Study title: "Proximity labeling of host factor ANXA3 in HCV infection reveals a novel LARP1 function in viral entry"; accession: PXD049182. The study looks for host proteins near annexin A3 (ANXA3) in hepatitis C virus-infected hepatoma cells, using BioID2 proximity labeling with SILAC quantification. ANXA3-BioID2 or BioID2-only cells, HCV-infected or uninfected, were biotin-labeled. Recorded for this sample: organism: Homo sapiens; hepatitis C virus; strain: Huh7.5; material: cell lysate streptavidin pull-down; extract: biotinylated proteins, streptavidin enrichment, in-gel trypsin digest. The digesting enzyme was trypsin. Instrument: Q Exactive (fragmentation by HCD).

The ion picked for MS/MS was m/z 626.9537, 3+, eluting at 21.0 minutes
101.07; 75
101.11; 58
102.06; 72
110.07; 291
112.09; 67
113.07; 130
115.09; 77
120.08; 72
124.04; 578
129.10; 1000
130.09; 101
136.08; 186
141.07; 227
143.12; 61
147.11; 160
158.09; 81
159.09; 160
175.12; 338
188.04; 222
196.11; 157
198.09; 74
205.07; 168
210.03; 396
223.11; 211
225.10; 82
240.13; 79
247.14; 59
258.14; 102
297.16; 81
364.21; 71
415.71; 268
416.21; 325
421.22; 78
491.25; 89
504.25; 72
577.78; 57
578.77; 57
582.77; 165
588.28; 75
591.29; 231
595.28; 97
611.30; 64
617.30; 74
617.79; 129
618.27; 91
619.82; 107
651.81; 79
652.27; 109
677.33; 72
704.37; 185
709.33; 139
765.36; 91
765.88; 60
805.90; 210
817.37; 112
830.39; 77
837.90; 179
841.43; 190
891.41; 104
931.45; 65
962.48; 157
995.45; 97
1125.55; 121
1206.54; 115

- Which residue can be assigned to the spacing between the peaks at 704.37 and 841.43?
  The two peaks differ by 137.06; this matches histidine (H), residue mass 137.06.

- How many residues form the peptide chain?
  17 residues.

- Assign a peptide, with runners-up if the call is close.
  #1 GM(ox)GSLDAM(ox)DKHLSSQNR (prob. 99%)

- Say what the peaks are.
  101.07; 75 [Imm-Q]
101.11; 58 [Imm-K]
102.06; 72 [none]
110.07; 291 [Imm-H]
112.09; 67 [Imm-R-NH3]
113.07; 130 [none]
115.09; 77 [none]
120.08; 72 [none]
124.04; 578 [none]
129.10; 1000 [none]
130.09; 101 [none]
136.08; 186 [none]
141.07; 227 [b2-CH4SO+]
143.12; 61 [none]
147.11; 160 [none]
158.09; 81 [y1-NH3+]
159.09; 160 [none]
175.12; 338 [y1+]
188.04; 222 [none]
196.11; 157 [none]
198.09; 74 [b3-CH4SO+]
205.07; 168 [b2+]
210.03; 396 [none]
223.11; 211 [none]
225.10; 82 [none]
240.13; 79 [GSL-H2O internal]
247.14; 59 [none]
258.14; 102 [GSL internal]
297.16; 81 [none]
364.21; 71 [none]
415.71; 268 [none]
416.21; 325 [LSSQ internal]
421.22; 78 [y7++]
491.25; 89 [none]
504.25; 72 [y4+]
577.78; 57 [none]
578.77; 57 [none]
582.77; 165 [none]
588.28; 75 [none]
591.29; 231 [y5+]
595.28; 97 [none]
611.30; 64 [none]
617.30; 74 [none]
617.79; 129 [none]
618.27; 91 [none]
619.82; 107 [y11-CH4SO++]
651.81; 79 [y11++]
652.27; 109 [none]
677.33; 72 [y12-CH4SO++]
704.37; 185 [y6+]
709.33; 139 [y12++]
765.36; 91 [none]
765.88; 60 [y13++]
805.90; 210 [y15-CH4SO++]
817.37; 112 [none]
830.39; 77 [none]
837.90; 179 [y15++]
841.43; 190 [y7+]
891.41; 104 [none]
931.45; 65 [none]
962.48; 157 [none]
995.45; 97 [none]
1125.55; 121 [none]
1206.54; 115 [none]

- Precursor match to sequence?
  The m/z calculates to 626.9526, so the error is +1.7 ppm.

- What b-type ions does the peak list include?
  b2.

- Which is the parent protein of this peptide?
  Inosine-5'-monophosphate dehydrogenase 2 (IMPDH2, P12268, Homo sapiens), residues 413 to 429.